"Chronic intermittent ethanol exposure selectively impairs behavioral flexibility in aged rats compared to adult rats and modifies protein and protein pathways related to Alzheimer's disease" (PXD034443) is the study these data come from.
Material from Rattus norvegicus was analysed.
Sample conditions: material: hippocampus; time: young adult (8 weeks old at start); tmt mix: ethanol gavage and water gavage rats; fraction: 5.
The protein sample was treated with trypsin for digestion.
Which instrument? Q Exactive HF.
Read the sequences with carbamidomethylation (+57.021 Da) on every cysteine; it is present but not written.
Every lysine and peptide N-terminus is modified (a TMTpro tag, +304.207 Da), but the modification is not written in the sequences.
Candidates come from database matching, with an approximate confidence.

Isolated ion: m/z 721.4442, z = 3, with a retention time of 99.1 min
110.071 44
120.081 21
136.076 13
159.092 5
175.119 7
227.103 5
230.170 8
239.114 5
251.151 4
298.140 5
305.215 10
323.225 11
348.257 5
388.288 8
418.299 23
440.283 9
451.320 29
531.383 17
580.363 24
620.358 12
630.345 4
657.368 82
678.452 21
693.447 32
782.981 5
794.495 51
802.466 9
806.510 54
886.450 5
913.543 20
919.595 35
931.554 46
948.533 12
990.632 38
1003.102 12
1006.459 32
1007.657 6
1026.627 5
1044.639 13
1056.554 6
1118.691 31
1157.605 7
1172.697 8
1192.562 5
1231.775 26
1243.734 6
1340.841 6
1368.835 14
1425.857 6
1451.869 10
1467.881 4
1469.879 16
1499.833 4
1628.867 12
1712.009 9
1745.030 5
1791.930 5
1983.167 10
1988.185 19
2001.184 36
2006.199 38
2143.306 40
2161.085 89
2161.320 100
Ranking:
  LLFQLAQLHTLEK [0.99]
Monoisotopic mass: 2161.3120 Da | Matched intensity: 50% | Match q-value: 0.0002 | Precursor neutral mass: 2161.311 Da | Order taken from the database: none
Peak assignments:
110.071 44 imm. H
120.081 21 imm. F
136.076 13 unassigned
159.092 5 unassigned
175.119 7 unassigned
227.103 5 unassigned
230.170 8 unassigned
239.114 5 int. HT
251.151 4 int. LH
298.140 5 unassigned
305.215 10 cleaved tag
323.225 11 unassigned
348.257 5 unassigned
388.288 8 unassigned
418.299 23 b_1
440.283 9 unassigned
451.320 29 y_1
531.383 17 b_2
580.363 24 y_2
620.358 12 unassigned
630.345 4 unassigned
657.368 82 unassigned
678.452 21 b_3
693.447 32 y_3
782.981 5 b_11-H2O++
794.495 51 y_4
802.466 9 unassigned
806.510 54 b_4
886.450 5 unassigned
913.543 20 y_5-H2O
919.595 35 b_5
931.554 46 y_5
948.533 12 unassigned
990.632 38 b_6
1003.102 12 unassigned
1006.459 32 unassigned
1007.657 6 unassigned
1026.627 5 y_6-H2O
1044.639 13 y_6
1056.554 6 unassigned
1118.691 31 b_7
1157.605 7 unassigned
1172.697 8 y_7
1192.562 5 unassigned
1231.775 26 b_8
1243.734 6 y_8
1340.841 6 a_9
1368.835 14 b_9
1425.857 6 unassigned
1451.869 10 b_10-H2O
1467.881 4 unassigned
1469.879 16 b_10
1499.833 4 unassigned
1628.867 12 unassigned
1712.009 9 b_12
1745.030 5 y_12
1791.930 5 unassigned
1983.167 10 unassigned
1988.185 19 unassigned
2001.184 36 unassigned
2006.199 38 unassigned
2143.306 40 unassigned
2161.085 89 unassigned
2161.320 100 unassigned